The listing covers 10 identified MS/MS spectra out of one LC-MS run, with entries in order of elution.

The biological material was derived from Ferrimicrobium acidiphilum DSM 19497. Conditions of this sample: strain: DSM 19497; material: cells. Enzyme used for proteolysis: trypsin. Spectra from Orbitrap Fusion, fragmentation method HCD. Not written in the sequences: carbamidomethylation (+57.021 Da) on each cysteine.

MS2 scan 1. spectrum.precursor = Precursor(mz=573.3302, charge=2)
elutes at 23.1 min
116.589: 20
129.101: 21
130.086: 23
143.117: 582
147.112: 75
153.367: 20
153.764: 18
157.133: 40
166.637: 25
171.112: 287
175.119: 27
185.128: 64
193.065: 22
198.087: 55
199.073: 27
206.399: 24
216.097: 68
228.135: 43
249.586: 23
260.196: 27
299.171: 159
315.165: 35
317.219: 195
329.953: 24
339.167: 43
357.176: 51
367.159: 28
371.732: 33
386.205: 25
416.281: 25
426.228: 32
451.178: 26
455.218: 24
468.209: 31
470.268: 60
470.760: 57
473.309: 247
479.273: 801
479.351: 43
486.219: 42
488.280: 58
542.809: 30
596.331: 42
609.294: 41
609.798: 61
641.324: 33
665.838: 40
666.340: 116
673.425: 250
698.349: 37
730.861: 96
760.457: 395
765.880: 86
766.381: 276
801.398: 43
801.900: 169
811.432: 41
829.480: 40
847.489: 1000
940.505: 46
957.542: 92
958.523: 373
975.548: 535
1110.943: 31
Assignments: y1+ +K = 147.11; y2+ +I = 260.20; y3+ +G = 317.22; y4+ +V = 416.28; y5+ +G = 473.31; y7+ +VT = 673.43; y8+ +S = 760.46; y9+ +S = 847.49; y10+ +Q = 975.55; y10++ = 488.28; b2+ +AV = 171.11; b3+ +Q = 299.17; b4+ +S = 386.21; y1-H2O+ = 129.10; y1-NH3+ = 130.09; y8-H2O++ = 371.73; y9-H2O+ = 829.48; y10-H2O+ = 957.54; y10-NH3+ = 958.52; y10-H2O++ = 479.27; b9-H2O+ = 811.43; a2+ = 143.12; internal-QS-H2O = 198.09; internal-QS = 216.10; internal-VQ = 228.14; internal-VQS = 315.17
Call: AVQSSVTGVGIK
Probability: 99%
Not ruled out: none
Calculated monoisotopic mass: 1144.6452 Da | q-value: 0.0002 | Source protein: DUF2510 domain-containing protein (FEAC_18830, A0A0D8FTW9) | Organism: Ferrimicrobium acidiphilum | Observed mass: 1144.646 Da

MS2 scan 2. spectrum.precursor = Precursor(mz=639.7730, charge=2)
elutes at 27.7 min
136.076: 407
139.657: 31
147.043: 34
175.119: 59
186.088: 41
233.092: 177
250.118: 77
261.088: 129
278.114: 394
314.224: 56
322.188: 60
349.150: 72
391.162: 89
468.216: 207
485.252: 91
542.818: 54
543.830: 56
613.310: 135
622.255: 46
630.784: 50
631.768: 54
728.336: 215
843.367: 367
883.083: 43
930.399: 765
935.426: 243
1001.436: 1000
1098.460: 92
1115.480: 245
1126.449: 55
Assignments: y1+ +R = 175.12; y2+ +F = 322.19; y3+ +Y = 485.25; y4+ +Q = 613.31; y5+ +D = 728.34; y6+ +D = 843.37; y7+ +S = 930.40; y8+ +A = 1001.44; y9+ +N = 1115.48; b2+ +YN = 278.11; b3+ +A = 349.15; y9-NH3+ = 1098.46; b2-NH3+ = 261.09; a2+ = 250.12; internal-NA = 186.09; immonium Y = 136.08
Call: YNASDDQYFR
Probability: 99%
Not ruled out: none
Calculated monoisotopic mass: 1277.5313 Da | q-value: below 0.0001 | Source protein: Superoxide dismutase [Ni] (sodN, A0A0D8FWJ3) | Organism: Ferrimicrobium acidiphilum | Observed mass: 1277.531 Da

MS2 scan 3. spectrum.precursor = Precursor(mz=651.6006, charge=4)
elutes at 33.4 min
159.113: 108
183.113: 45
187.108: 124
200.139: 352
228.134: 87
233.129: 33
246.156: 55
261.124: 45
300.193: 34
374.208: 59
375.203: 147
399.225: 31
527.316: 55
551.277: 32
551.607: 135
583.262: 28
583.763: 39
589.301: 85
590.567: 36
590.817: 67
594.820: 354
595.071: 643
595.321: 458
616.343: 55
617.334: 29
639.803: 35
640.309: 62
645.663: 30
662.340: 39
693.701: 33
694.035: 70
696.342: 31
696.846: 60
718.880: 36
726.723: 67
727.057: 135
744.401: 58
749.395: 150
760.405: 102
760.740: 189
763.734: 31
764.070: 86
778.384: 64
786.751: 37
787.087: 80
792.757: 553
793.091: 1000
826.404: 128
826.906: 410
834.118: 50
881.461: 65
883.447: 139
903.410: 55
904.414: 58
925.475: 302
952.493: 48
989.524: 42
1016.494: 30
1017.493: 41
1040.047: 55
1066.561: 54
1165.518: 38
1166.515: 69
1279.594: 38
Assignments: y2+ +AR = 246.16; y3+ +E = 375.20; y6+ +AAV = 616.34; y7+ +Q = 744.40; y8+ +H = 881.46; y9+ +A = 952.49; y12++ +EEL = 662.34; y13++ +L = 718.88; y17++ = 925.48; y18++ +K = 989.52; y19++ +T = 1040.05; y19+++ = 693.70; y20+++ +V = 726.72; y21+++ +T = 760.41; y22+++ +P = 792.76; y22++++ = 594.82; b2+ +NL = 228.13; b22+++ = 786.75; y11-NH3++ = 589.30; a2+ = 200.14; internal-PTVT = 399.23; internal-PTVTK = 527.32; y22++++ isotope = 595.07; y19+++ isotope = 694.04; y20+++ isotope = 727.06; y21+++ isotope = 760.74; b22+++ isotope = 787.09; y22+++ isotope = 793.09
Call: NLPTVTKPTSQLEELAHQAAVEAR
Probability: 99%
Not ruled out: none
Calculated monoisotopic mass: 2602.3715 Da | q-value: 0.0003 | Source protein: Cysteine-rich secretory protein family protein (FEAC_13360, A0A0D8FV72) | Organism: Ferrimicrobium acidiphilum | Observed mass: 2602.373 Da
Probably co-isolated: SVLPYLIADDDPGYKER (3+, m/z 651.00): b2+ = 187.11; b3+ = 300.19; y4+ = 595.32; y6+ = 749.40; y10+ = 1165.52

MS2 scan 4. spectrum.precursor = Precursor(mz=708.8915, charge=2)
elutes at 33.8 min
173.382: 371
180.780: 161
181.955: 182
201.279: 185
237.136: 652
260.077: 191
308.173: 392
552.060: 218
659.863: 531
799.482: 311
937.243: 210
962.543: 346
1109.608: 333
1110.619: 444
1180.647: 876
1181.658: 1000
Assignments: y8+ = 799.48; y9+ +Y = 962.54; y10+ +F = 1109.61; y11+ +A = 1180.65; b2+ +VH = 237.14; b3+ +A = 308.17; y10+ isotope = 1110.62; y11+ isotope = 1181.66
Call: VHAFYGNAVVLAR
Probability: 90%
Not ruled out: none
Calculated monoisotopic mass: 1415.7674 Da | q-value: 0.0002 | Source protein: glycine dehydrogenase (aminomethyl-transferring) (gcvPB, A0A0D8FXH1) | Organism: Ferrimicrobium acidiphilum | Observed mass: 1415.768 Da

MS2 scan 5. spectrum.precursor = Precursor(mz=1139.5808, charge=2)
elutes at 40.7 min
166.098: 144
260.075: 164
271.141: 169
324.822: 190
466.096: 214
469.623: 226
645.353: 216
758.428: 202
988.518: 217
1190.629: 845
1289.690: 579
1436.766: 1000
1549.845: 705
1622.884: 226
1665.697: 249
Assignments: y6+ = 645.35; y7+ +L = 758.43; y9+ +TE = 988.52; y11+ +TT = 1190.63; y12+ +V = 1289.69; y13+ +F = 1436.77; y14+ +L = 1549.85
Call: ASAADQNALFVTTTELAEINAK
Probability: 90%
Not ruled out: none
Calculated monoisotopic mass: 2277.1489 Da | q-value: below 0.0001 | Source protein: Helix-turn-helix domain protein (FEAC_27780, A0A0D8FQS2) | Organism: Ferrimicrobium acidiphilum | Observed mass: 2277.147 Da

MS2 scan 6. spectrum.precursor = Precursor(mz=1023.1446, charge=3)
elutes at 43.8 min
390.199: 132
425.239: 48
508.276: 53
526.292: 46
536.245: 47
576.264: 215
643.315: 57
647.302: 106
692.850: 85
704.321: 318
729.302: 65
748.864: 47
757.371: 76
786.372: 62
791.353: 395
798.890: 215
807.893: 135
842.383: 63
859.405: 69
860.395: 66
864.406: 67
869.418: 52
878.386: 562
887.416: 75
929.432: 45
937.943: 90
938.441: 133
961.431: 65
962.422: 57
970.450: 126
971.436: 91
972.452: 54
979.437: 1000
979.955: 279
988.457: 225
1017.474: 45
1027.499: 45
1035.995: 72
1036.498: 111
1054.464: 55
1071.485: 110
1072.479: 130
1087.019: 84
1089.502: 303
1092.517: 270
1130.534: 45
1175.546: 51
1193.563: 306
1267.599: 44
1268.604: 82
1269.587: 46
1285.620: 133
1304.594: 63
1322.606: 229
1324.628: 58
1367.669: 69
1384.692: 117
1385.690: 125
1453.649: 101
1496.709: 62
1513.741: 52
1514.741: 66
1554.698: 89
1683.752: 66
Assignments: y3+ +NEK = 390.20; y5+ +GE = 576.26; y6+ +A = 647.30; y7+ +G = 704.32; y8+ +S = 791.35; y9+ +S = 878.39; y10+ +T = 979.44; y11+ +L = 1092.52; y12+ +T = 1193.56; y13+ +E = 1322.61; y14+ +M = 1453.65; y15+ +T = 1554.70; y16+ +E = 1683.75; b7+ = 859.41; b8+ +E = 988.46; b9+ +T = 1089.50; b11+ +PV = 1285.62; b11++ = 643.32; b12+ +V = 1384.69; b12++ = 692.85; b13+ +E = 1513.74; b13++ = 757.37; b14++ +T = 807.89; b16++ +ME = 937.94; y10-H2O+ = 961.43; y12-H2O+ = 1175.55; y13-H2O+ = 1304.59; b6-NH3+ = 729.30; b8-H2O+ = 970.45; b8-NH3+ = 971.44; b9-H2O+ = 1071.49; b9-NH3+ = 1072.48; b9-H2O++ = 536.25; b11-NH3+ = 1268.60; b12-NH3+ = 1367.67; b13-NH3+ = 1496.71; b13-NH3++ = 748.86; b14-H2O++ = 798.89; b15-H2O++ = 864.41; b16-NH3++ = 929.43; b17-NH3++ = 979.96; b18-H2O++ = 1036.00; b18-NH3++ = 1036.50; b19-NH3++ = 1087.02; b20-NH3++ = 1130.53; precursor-NH3+++ = 1017.47; internal-PVVE = 425.24; internal-PVVET = 526.29; b16++ isotope = 938.44; b12+ isotope = 1385.69; b13+ isotope = 1514.74
Call: QHGFFEIETPVVETMETLTSSGAGENEK
Probability: 99%
Not ruled out: none
Calculated monoisotopic mass: 3066.4128 Da | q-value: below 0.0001 | Source protein: Histidine--tRNA ligase (hisS, A0A0D8FTV4) | Organism: Ferrimicrobium acidiphilum | Observed mass: 3066.412 Da

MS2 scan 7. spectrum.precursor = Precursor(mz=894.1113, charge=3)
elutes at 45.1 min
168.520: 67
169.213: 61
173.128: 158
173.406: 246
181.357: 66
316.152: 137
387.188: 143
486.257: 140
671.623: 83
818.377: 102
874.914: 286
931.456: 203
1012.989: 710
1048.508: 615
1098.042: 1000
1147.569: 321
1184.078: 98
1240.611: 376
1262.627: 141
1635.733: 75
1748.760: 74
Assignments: y11+ = 1262.63; y14+ +DEE = 1635.73; y14++ = 818.38; y15++ +I = 874.91; y16++ +L = 931.46; y17++ +Y = 1012.99; y18++ +A = 1048.51; y19++ +V = 1098.04; y20++ +V = 1147.57; y22++ +DA = 1240.61; b3+ +SLD = 316.15; b4+ +A = 387.19; b5+ +V = 486.26; a2+ = 173.13
Call: SLDAVVAYLIDEEGTESEVKDLER
Probability: 90%
Not ruled out: none
Calculated monoisotopic mass: 2679.3127 Da | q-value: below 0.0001 | Source protein: Type I restriction enzyme EcoKI subunit R (FEAC_25670, A0A0D8FR45) | Organism: Ferrimicrobium acidiphilum | Observed mass: 2679.312 Da

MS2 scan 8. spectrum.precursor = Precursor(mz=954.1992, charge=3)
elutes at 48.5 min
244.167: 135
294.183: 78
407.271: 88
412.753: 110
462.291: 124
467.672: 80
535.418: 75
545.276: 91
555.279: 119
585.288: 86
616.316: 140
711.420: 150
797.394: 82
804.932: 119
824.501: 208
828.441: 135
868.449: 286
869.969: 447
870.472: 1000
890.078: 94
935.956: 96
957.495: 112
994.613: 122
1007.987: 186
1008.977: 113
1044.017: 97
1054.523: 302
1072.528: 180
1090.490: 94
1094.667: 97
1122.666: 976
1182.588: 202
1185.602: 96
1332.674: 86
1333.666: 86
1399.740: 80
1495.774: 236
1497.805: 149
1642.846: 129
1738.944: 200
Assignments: y2+ +PK = 244.17; y8+ = 828.44; y9+ +E = 957.50; y10+ +D = 1072.53; y11+ +L = 1185.60; y12+ +F = 1332.67; y16+ = 1738.94; y16++ = 869.97; b7+ = 711.42; b8+ +L = 824.50; b8++ = 412.75; b9++ +V = 462.29; b10+ +A = 994.61; b11+ +Q = 1122.67; y10-H2O+ = 1054.52; a11+ = 1094.67; internal-PPV = 294.18; internal-PTTGLD = 585.29; y12+ isotope = 1333.67
Call: RLDLAAALVAQPPVLFLDEPTTGLDPK
Probability: 90%
Not ruled out: none
Calculated monoisotopic mass: 2859.5746 Da | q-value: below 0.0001 | Source protein: Daunorubicin/doxorubicin resistance ATP-binding protein DrrA (drrA1, A0A0D8FWB1) | Organism: Ferrimicrobium acidiphilum | Observed mass: 2859.576 Da

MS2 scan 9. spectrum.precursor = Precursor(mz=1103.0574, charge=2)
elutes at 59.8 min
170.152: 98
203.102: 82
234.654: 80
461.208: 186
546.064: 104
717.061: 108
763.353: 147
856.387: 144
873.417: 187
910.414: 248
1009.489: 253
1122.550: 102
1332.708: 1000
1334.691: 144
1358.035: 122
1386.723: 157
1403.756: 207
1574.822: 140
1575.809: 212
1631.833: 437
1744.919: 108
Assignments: y7+ = 763.35; y8+ +F = 910.41; y9+ +V = 1009.49; y12+ +PLI = 1332.71; y13+ +A = 1403.76; y15+ +GN = 1574.82; y16+ +G = 1631.83; y17+ +L = 1744.92; b4+ = 461.21; b9+ = 873.42; y13-NH3+ = 1386.72; b9-NH3+ = 856.39
Call: LSMELGGNAPLIVFSDADLDK
Probability: 90%
Not ruled out: none
Calculated monoisotopic mass: 2204.1035 Da | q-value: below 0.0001 | Source protein: Succinate-semialdehyde dehydrogenase [NADP(+)] GabD (gabD2, A0A0D8FTL2) | Organism: Ferrimicrobium acidiphilum | Observed mass: 2204.100 Da

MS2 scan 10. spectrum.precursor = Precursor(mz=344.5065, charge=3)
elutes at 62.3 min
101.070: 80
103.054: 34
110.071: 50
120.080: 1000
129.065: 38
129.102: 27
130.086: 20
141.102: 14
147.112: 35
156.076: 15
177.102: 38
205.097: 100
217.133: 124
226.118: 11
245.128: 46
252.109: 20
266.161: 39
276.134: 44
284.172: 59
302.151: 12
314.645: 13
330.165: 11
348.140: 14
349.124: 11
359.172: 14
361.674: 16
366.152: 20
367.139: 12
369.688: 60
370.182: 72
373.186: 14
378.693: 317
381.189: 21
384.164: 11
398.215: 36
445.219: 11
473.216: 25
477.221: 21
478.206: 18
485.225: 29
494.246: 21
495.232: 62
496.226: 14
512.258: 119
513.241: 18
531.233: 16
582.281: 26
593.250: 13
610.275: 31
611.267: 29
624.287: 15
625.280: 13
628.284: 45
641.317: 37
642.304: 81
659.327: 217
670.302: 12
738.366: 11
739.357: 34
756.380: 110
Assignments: y1+ +K = 147.11; y2+ +H = 284.17; y3+ +N = 398.22; y4+ +N = 512.26; y5+ +F = 659.33; y5++ = 330.17; y6+ +P = 756.38; y6++ = 378.69; b2+ +FG = 205.10; b3+ +A = 276.13; b4+ +P = 373.19; y1-H2O+ = 129.10; y1-NH3+ = 130.09; y2-H2O+ = 266.16; y3-NH3+ = 381.19; y4-H2O+ = 494.25; y4-NH3+ = 495.23; y5-NH3+ = 642.30; y6-NH3+ = 739.36; y6-NH3++ = 370.18; a2+ = 177.10; internal-GA-CO = 101.07; internal-GA = 129.07; internal-PF-CO = 217.13; internal-GAP = 226.12; internal-PF = 245.13; internal-NH = 252.11; internal-PFN = 359.17; internal-NNH = 366.15; internal-PFNN = 473.22; internal-PFNNH = 610.28; immonium H = 110.07; immonium F = 120.08
Call: FGAPFNNHK
Probability: 99%
Not ruled out: none
Calculated monoisotopic mass: 1030.4985 Da | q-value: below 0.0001 | Source protein: Aspartate-proton symporter (yveA1, A0A0D8FWH4) | Organism: Ferrimicrobium acidiphilum | Observed mass: 1030.498 Da